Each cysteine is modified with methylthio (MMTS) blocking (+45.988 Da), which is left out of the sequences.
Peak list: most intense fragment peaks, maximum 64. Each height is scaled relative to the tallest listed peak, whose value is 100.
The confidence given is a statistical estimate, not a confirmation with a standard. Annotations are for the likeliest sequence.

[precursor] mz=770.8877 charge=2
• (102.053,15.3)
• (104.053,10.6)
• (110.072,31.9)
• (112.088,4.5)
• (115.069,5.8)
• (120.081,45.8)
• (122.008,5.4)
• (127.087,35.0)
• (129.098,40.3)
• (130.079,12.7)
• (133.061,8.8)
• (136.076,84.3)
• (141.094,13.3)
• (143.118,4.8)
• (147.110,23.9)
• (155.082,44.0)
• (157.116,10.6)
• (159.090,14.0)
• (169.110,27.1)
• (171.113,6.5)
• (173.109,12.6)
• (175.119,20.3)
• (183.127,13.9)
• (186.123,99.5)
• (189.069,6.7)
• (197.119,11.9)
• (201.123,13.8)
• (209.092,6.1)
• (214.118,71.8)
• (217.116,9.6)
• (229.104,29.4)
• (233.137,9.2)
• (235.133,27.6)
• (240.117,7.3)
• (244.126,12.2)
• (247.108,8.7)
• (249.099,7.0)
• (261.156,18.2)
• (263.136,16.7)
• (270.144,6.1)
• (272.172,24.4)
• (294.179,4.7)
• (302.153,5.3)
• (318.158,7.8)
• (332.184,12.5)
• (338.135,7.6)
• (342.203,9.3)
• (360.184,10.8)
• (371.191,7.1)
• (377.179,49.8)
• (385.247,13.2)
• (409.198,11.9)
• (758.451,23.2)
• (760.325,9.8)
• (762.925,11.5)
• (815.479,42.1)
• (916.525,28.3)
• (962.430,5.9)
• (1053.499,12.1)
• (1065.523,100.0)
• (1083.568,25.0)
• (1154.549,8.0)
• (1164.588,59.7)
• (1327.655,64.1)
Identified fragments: {"175.119": "y1 +R", "272.172": "y2 +P", "758.451": "y6", "815.479": "y7 +G", "916.525": "y8 +T", "1065.523": "y9 +C", "1164.588": "y10 +V", "1327.655": "y11 +Y", "214.118": "b2 +NV", "377.179": "b3 +Y", "186.123": "a2", "127.087": "int(GP-CO)", "155.082": "int(GP)", "112.088": "Imm-R-NH3", "136.076": "Imm-Y"}
Putative peptide: NVYVCTGPLYLPR
Posterior probability: 0.99
Mods: only the fixed ones
Molecular formula: C70H109N17O18S2
Precursor error: +2.0 ppm
Matched intensity: 53%
Residues whose order the peaks leave open: N1-V2, P8-L11

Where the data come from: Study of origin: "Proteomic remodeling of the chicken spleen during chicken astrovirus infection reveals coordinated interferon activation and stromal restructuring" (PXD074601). The sample under study is from Gallus gallus. Spleen homogenized in SDS buffer, FASP digestion with trypsin/LysC after TCEP reduction and MMTS alkylation; nanoAcquity UPLC RP-18 160 min gradient, Q Exactive, data-dependent top-12 MS/MS, label-free quantification. Recorded for this sample: strain: specific-pathogen-free White Leghorn; material: spleen; time: 4 days post-infection. Cleaved with trypsin. The experiment used Q Exactive as its mass spectrometer.